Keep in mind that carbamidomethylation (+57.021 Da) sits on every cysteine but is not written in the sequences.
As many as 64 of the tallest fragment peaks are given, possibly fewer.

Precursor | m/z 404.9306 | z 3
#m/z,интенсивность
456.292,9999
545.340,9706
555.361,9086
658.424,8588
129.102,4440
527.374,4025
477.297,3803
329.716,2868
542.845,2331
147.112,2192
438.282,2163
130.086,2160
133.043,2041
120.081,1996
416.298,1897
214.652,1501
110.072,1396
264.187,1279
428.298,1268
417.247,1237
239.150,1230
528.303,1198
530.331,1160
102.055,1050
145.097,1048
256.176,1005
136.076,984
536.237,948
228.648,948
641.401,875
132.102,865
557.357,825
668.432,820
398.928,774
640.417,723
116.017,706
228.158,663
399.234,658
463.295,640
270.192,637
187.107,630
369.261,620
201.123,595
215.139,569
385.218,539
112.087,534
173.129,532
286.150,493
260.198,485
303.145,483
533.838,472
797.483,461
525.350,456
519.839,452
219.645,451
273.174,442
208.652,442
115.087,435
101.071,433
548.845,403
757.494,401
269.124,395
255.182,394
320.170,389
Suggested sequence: VRLSVLERLK
How sure: near certain
Modifications: none | Molecular formula: C54H101N17O14 | Calculated mass: 1211.7714 Da | Backbone bonds with an ion: 9 of 9 | Protein: Monofunctional C1-tetrahydrofolate synthase, mitochondrial (MTHFD1L, Q6UB35) | Residues: 398-407 | Species: Homo sapiens | Neutral mass: 1211.770 Da
Fragment ions:
- imm. E, 102.055
- imm. R-17, 112.087
- b2-17(2+), 120.081
- y1-18, 129.102
- y1-17, 130.086
- y1, 147.112
- LS-28 internal, 173.129
- SV internal, 187.107
- LS internal, 201.123
- y3(2+), 208.652
- b4-18(2+), 219.645
- b4(2+), 228.648
- b2-17, 239.150
- b2, 256.176
- y2, 260.198
- RL internal, 270.192
- y4(2+), 273.174
- ER internal, 286.150
- y5(2+), 329.716
- b3, 369.261
- parent-18(3+), 398.928
- LER internal, 399.234
- y3, 416.298
- a4, 428.298
- b4-18, 438.282
- b4, 456.292
- b8(2+), 477.297
- b9(2+), 533.838
- y4, 545.340
- y9-17(2+), 548.845
- b5, 555.361
- y9(2+), 557.357
- y5-18, 640.417
- y5-17, 641.401
- y5, 658.424
- y6, 757.494
- b7, 797.483

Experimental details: The material is from Homo sapiens. The sample: material: brain; extract: sarkosyl-insoluble fraction; method: label-free LC-MS/MS, Q Exactive Plus. The protein sample was treated with trypsin for digestion. For these spectra the fragmentation method was HCD.